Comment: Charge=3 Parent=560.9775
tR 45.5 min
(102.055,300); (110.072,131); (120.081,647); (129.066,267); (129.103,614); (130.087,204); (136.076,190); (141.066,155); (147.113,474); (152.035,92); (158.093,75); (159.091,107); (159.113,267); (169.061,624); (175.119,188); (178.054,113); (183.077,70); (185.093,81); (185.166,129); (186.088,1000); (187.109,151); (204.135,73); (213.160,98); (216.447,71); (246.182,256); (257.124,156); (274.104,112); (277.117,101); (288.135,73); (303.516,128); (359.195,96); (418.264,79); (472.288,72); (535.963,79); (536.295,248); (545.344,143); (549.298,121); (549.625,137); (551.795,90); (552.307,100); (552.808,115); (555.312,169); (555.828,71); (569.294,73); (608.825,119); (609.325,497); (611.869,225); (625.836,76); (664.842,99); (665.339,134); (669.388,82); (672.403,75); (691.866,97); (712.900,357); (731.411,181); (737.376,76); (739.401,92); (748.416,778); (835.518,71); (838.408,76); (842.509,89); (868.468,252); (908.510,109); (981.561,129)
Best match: GQASDIKIHADWIVK (prob. 99%)
Mods: none
Error: +6.6 ppm
Intensity explained: 50%
Bond coverage: 10 of 14
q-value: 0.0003
Observed mass: 1679.911 Da
Order not fixed by the main ion series: G1-Q2, I6-K7, A10-D11, W12-I13
Matched peaks:
ion	m/z
b2	186.088
y13^2	748.416
b2-NH3	169.061
y1-H2O	129.103
y1	147.113
y12^2	712.900
y2	246.182
y7	868.468
y10^2	611.869
y1-NH3	130.087
y6	731.411
b3	257.124
y4	545.344
immonium H	110.072
internal-IV-CO	185.166
y8	981.561
internal-ASD	274.104
immonium W	159.091
internal-IV	213.160
y11^2	669.388
a2	158.093

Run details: The origin of the sample is Cohnella sp. Protein digestion was performed with trypsin. The instrument in this experiment was Q Exactive HF; ions were fragmented by HCD.